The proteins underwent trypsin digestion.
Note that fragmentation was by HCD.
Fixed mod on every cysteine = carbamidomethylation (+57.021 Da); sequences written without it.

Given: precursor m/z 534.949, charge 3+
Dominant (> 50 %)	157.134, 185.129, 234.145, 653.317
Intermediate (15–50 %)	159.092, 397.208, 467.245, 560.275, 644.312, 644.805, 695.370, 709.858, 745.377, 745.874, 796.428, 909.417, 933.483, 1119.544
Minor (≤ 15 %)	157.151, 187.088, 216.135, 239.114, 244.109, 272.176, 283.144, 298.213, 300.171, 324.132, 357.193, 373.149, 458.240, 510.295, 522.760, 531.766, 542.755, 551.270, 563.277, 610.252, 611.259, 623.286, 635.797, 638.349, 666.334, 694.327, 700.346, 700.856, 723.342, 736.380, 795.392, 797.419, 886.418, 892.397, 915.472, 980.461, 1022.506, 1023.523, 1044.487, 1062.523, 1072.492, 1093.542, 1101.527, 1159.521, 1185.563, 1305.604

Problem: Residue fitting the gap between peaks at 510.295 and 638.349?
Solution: The match is glutamine (Q): gap 128.054, residue mass 128.059.

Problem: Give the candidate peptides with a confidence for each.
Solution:
1. LALWGEHTGQLYSK (99%)

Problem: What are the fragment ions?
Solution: 157.134 -> a2 | 185.129 -> b2 | 653.317 -> y11++ | 234.145 -> y2 | 159.092 -> W immonium | 1119.544 -> y10 | 560.275 -> y10++ | 709.858 -> y12++ | 644.805 -> y11-NH3++ | 796.428 -> y7 | 397.208 -> y3 | 695.370 -> y6 | 933.483 -> y8 | 467.245 -> y8++ | 644.312 -> y11-H2O++ | 745.874 -> y13++ isotope | 745.377 -> y13++ | 272.176 -> int. LW-CO | 551.270 -> y10-H2O++ | 216.135 -> y2-H2O | 300.171 -> int. LW | 510.295 -> y4 | 458.240 -> y8-H2O++ | 700.856 -> y12-H2O++ | 531.766 -> y9++ | 1093.542 -> b10 | 1101.527 -> y10-H2O | 324.132 -> int. GEH | 244.109 -> int. WG | 1062.523 -> y9 | 373.149 -> int. WGE | 357.193 -> int. LWG | 522.760 -> y9-H2O++ | 298.213 -> b3 | 915.472 -> y8-H2O | 638.349 -> y5 | 239.114 -> int. HT

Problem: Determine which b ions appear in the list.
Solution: b2, b3 and b10.

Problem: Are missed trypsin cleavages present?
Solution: The peptide contains none.